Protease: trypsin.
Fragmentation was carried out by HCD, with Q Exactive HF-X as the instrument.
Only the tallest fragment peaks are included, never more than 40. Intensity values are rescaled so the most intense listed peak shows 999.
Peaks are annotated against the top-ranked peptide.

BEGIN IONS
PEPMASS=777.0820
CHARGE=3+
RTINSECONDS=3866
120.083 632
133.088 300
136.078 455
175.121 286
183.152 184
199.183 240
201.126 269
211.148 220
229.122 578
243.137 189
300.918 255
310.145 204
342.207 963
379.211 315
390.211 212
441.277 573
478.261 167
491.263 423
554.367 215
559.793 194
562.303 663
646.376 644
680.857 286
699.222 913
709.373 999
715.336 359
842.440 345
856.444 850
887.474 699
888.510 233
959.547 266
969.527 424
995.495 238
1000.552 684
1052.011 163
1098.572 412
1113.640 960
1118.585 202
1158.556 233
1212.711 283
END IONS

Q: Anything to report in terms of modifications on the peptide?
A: None to report.

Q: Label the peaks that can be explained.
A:
175.121  y1
390.211  y3
491.263  y4
562.303  y5
709.373  y6
856.444  y7
969.527  y8
1098.572  y9
842.440  y14^2+
379.211  b3
646.376  b6
478.261  b9^2+
1118.585  b10
559.793  b10^2+
680.857  b12^2+
183.152  int. LP-CO
211.148  int. LP
243.137  int. LE
310.145  int. PPD
715.336  int. PPDYLE
120.083  F immonium
136.078  Y immonium

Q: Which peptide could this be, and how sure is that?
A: QHLPGLPPDYLELFFATTNR
Match confidence: near certain, 99%
Other candidates: nothing close
Likely also present: DILVLLNQELVER (2+, m/z 777.46): b2 229.122, b3 342.207, b4 441.277, y7 887.474, y8 1000.552, y9 1113.640, y10 1212.711